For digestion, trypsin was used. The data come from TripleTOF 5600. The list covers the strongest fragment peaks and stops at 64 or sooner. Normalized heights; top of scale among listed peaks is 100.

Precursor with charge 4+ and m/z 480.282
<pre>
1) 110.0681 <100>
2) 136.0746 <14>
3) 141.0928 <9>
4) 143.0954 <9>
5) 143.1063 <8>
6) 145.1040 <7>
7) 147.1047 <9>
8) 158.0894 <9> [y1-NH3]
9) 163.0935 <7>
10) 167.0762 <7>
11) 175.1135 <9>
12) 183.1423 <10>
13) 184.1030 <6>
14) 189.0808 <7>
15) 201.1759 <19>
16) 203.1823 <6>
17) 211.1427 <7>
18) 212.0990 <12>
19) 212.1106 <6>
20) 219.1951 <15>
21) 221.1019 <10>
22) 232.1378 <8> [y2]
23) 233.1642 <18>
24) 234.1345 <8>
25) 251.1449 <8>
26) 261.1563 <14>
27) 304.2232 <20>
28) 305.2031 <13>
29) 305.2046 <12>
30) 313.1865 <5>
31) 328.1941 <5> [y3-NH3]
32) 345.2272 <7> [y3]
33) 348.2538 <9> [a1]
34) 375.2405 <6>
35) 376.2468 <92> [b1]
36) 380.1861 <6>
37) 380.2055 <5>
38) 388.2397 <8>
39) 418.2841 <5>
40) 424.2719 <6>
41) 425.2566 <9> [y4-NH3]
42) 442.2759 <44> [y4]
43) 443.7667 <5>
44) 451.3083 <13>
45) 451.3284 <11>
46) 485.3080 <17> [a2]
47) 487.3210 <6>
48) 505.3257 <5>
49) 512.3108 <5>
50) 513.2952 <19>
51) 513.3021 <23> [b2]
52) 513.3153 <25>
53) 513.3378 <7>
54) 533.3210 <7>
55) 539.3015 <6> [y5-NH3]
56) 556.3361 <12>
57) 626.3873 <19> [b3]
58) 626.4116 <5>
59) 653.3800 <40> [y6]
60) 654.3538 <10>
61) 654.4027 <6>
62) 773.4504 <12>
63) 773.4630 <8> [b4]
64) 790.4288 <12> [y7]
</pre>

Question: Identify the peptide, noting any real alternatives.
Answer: [iTRAQ8plex]-AHIFLLEHPNPIGR
Probability correct: 0.99
Close rivals: n/a

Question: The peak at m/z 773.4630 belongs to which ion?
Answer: It is b4 at m/z 773.4630: the first 4 residues (AHIF), charge 1+.